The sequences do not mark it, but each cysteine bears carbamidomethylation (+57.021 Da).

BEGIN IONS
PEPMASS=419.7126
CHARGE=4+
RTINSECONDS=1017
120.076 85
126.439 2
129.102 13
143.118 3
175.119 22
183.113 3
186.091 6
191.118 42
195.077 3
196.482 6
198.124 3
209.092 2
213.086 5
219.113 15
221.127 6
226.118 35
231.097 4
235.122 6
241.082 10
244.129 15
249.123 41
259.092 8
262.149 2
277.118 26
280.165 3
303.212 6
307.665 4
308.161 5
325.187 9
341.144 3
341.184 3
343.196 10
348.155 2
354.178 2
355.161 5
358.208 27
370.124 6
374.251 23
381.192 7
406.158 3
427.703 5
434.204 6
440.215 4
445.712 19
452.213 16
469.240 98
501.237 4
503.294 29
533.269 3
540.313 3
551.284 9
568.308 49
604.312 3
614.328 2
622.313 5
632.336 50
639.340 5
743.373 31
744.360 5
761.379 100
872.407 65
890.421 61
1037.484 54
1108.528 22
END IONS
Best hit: KDPQVAFEEEEAKR (99%)
Modified residues: none | Chemical formula: C72H114N20O26 | Theoretical neutral mass: 1674.8213 Da | Intensity explained: 82% | Protein match: SPX domain-containing protein (SMACR_02432, A0A8S8ZTL0) | Location: 508-521 | Organism: Sordaria macrospora | Measured neutral mass: 1674.821 Da
Fragment matches: 761.38 is y6 | 469.24 is b4 | 872.41 is y7-H2O | 890.42 is y7 | 1037.48 is y8 | 632.34 is y5 | 568.31 is b5 | 191.12 is int. AF-CO | 249.12 is int. FE-CO | 226.12 is b2-H2O | 743.37 is y6-H2O | 503.29 is y4 | 277.12 is int. FE | 374.25 is y3 | 1108.53 is y9 | 175.12 is y1 | 445.71 is y7++ | 452.21 is b4-NH3 | 219.11 is int. AF | 244.13 is b2 | 241.08 is int. EE-H2O | 325.19 is int. PQV | 551.28 is b5-NH3 | 259.09 is int. EE | 381.19 is y6++ | 235.12 is b4++ | 303.21 is y2 | 622.31 is b6-NH3 | 639.34 is b6 | 213.09 is int. DP | 744.36 is y6-NH3 | 308.16 is y5-NH3++ | 440.22 is int. DPQV | 307.67 is y5-H2O++ | 231.10 is int. EE-CO | 341.14 is int. DPQ | 341.18 is b3 | 406.16 is int. FEE | 540.31 is a5 | 348.16 is int. AFE | 614.33 is y5-H2O

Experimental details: The biological material was derived from Sordaria macrospora. Conditions of this sample: strain: R19027 (wild type); genotype: wild type; genome: PRJNA391581; material: mycelium; time: 7 days; medium: BMM liquid medium; method: trypsin digestion, pH 8. Digestion enzyme: trypsin.